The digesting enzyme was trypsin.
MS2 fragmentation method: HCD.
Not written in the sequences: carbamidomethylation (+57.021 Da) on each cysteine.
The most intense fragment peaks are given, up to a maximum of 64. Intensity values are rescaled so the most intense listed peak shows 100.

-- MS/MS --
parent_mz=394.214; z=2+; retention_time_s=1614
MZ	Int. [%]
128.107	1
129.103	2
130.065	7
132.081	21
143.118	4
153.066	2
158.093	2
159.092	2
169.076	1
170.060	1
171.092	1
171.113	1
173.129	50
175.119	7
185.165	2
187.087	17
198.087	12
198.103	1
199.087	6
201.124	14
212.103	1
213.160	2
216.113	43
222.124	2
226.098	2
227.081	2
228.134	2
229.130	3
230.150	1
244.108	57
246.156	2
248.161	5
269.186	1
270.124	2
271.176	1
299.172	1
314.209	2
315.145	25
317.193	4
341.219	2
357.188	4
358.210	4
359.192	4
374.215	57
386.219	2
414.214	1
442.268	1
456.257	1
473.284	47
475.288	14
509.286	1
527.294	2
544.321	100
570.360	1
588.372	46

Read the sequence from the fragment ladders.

A precursor at m/z 394.214 with charge 2+ means a neutral mass of 786.413 Da.

Beginning at water plus a proton (19.018), read the y ions from the C-terminus:
y1 175.119: +156.101 = R
y2 246.156: +71.037 = A
y3 317.193: +71.037 = A
y4 374.215: +57.022 = G
y5 473.284: +99.069 = V
y6 544.321: +71.037 = A
What is left from the last y ion to MH+: 243.10 = a gap, perhaps D + Q, or E + N, or G + W

Beginning at a proton (1.007), read the b ions from the N-terminus:
b2 244.108: +243.101 = a gap, perhaps D + Q, or E + N, or G + W
b3 315.145: +71.037 = A
b4 414.214: +99.069 = V

Combined: <243.101>AVGAAR. These steps give only the mass of each gap.

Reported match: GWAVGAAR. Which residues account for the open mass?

243.101 = GW (calculated 243.101)
The peptide's calculated mass is 786.414 Da.

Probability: 99%
Identified fragments: 143.118: AV-CO internal, 158.093: y1-NH3, 159.092: Imm-W, 171.113: AV internal, 175.119: y1, 216.113: a2, 226.098: b2-H2O, 228.134: AVG internal, 229.130: y2-NH3, 244.108: b2, 246.156: y2, 299.172: AVGA internal, 315.145: b3, 317.193: y3, 357.188: y4-NH3, 374.215: y4, 386.219: a4, 414.214: b4, 456.257: y5-NH3, 473.284: y5, 527.294: y6-NH3, 544.321: y6